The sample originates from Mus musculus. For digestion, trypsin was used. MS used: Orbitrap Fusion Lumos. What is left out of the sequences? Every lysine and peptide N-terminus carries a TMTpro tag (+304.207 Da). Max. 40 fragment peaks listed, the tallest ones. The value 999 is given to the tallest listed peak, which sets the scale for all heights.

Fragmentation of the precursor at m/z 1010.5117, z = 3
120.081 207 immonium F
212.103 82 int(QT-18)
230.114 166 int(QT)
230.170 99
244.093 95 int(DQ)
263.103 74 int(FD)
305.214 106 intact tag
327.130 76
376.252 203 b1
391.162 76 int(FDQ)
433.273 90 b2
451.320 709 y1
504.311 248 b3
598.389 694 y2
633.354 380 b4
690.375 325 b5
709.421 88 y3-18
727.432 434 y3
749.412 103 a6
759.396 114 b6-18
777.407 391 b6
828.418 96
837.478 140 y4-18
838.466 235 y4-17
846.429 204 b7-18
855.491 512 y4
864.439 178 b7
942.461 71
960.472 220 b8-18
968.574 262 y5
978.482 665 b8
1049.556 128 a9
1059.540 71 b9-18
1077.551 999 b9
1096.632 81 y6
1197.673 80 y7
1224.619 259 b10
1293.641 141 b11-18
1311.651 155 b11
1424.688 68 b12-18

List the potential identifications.
AGAEGSSNVFSMFDQTQIQEFK (99%)

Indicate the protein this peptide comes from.
Myosin regulatory light chain 11 (Myl11, P97457), residues 10 to 31.

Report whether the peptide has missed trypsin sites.
None.

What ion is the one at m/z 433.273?
That's b2 at m/z 433.273, in other words the first 2 residues (AG), charge 1+.

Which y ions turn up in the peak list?
y1, y2, y3, y4, y5, y6 and y7.